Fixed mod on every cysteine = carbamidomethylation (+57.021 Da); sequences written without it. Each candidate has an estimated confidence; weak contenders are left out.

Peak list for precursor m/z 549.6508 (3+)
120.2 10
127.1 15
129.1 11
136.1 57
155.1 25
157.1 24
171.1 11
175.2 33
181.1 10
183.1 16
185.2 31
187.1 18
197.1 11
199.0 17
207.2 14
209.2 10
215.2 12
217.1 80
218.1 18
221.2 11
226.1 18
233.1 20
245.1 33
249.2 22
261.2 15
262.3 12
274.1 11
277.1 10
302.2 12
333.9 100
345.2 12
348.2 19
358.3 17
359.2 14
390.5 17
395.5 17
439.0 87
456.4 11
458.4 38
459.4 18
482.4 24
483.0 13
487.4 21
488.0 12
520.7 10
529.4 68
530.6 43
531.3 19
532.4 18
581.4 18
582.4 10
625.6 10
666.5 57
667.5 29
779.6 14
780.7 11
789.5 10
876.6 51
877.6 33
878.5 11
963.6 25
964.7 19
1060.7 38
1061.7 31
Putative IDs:
1. AGPFLTPSPLHAVALR: 99%
Share of listed intensity explained: 48%
Backbone bonds with an ion: 11 of 15
Protein match: Dishevelled-binding antagonist of beta-catenin 3 (Dact3, M0R4J7)
Residues: 264-279
Peak assignments: 175.2 y1, 458.4 y4, 529.4 y5, 666.5 y6, 333.9 y6^2, 779.6 y7, 390.5 y7^2, 876.6 y8, 439.0 y8^2, 963.6 y9, 1060.7 y10, 581.4 y11^2, 129.1 b2, 226.1 b3, 345.2 a4, 482.4 y9^2 or b10-H2O^2, 120.2 immonium F, 667.5 y6 M+1, 877.6 y8 M+1, 964.7 y9 M+1, 1061.7 y10 M+1

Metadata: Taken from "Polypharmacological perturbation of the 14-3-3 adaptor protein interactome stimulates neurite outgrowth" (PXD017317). Material from Rattus norvegicus was analysed. Recorded for this sample: material: cortical neuron lysate; time: 7 days in vitro; extract: GST-14-3-3 epsilon pull-down. The protease here was trypsin. The spectra were recorded on Orbitrap Fusion. Fragment m/z values are accurate only to about 0.5.